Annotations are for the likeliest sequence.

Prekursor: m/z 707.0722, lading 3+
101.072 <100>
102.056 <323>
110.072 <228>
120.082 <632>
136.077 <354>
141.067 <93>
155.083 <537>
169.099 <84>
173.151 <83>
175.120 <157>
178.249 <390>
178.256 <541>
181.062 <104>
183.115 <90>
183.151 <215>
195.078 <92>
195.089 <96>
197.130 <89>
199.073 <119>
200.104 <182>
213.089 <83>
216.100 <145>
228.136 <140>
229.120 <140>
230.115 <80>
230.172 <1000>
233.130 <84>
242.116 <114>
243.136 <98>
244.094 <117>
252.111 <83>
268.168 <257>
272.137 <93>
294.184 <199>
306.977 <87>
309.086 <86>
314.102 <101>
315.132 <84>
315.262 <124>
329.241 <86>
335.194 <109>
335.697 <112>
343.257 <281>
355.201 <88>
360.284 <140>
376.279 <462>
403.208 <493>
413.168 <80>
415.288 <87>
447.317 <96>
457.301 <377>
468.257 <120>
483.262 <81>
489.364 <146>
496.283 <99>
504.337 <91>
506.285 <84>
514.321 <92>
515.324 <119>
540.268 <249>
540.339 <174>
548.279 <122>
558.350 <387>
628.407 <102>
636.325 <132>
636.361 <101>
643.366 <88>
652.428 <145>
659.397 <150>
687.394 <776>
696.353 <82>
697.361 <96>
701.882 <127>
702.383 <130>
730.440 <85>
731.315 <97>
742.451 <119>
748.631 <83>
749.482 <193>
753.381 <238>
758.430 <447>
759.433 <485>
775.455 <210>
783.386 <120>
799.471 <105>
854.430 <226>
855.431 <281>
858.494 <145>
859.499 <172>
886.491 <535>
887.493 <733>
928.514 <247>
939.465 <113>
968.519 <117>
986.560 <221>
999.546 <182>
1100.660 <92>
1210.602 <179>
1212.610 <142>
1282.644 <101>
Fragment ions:
230.172  tag ion
376.279  y1
136.077  imm Y
102.056  imm E
928.514  b6
749.482  y4
999.546  b7
489.364  y2
652.428  y3
515.324  b2
742.451  b4
799.471  b5
628.407  b3
329.241  b1
Assignment: [+229.1629]-VWINGEAIEEPYLK[+229.1629], probability 90%
Monoisotopic mass: 2118.1767 Da
Precursor mass error: +8.5 ppm
Matched intensity: 18%
Source protein: Signal peptidase I (Dhaf_3289, B8G2F7)
Neutral mass: 2118.195 Da
Residues the ladder does not order: I8-E10

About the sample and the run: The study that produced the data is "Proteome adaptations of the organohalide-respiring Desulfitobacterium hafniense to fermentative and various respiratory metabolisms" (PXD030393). Source species: Desulfitobacterium hafniense DCB-2. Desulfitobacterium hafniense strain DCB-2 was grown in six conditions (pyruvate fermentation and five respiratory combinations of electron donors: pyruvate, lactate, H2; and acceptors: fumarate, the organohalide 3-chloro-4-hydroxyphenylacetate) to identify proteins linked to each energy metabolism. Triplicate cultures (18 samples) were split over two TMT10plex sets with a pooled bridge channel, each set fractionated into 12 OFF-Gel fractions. Recorded for this sample: strain: DCB-2; material: cells; extract: OFF-Gel peptide fraction; fraction: 02. Proteins were proteolysed with trypsin. Data were collected with HCD fragmentation on Orbitrap Fusion Lumos.